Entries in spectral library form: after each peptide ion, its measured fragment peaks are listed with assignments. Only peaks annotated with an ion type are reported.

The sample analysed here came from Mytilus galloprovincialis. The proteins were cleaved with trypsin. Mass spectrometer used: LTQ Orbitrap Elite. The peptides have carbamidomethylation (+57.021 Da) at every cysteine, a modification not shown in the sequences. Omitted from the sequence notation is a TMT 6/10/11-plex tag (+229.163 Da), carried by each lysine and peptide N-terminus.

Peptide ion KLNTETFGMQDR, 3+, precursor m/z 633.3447
(101.071, 9) Q immonium
(104.053, 10) M immonium
(120.081, 24) F immonium
(158.092, 21) y1-NH3
(175.119, 85) y1
(230.170, 100) whole tag
(273.119, 11) y2-NH3
(306.145, 8) int(TFG)
(401.178, 7) y3-NH3
(559.432, 28) a1
(587.429, 32) b1
(589.239, 7) y5-NH3
(606.267, 31) y5
(672.517, 22) a2
(753.336, 21) y6
(786.561, 13) a3
(814.552, 24) b3
(854.383, 46) y7
(915.596, 25) b4
(983.423, 17) y8
(1016.646, 34) a5
(1044.636, 42) b5
(1084.470, 23) y9
(1117.700, 20) a6
(1127.683, 13) b6-H2O
(1145.688, 40) b6
(1181.482, 10) y10-NH3
(1198.516, 25) y10
(1292.759, 8) b7
(1311.598, 27) y11
(1349.783, 45) b8
Match probability: 99%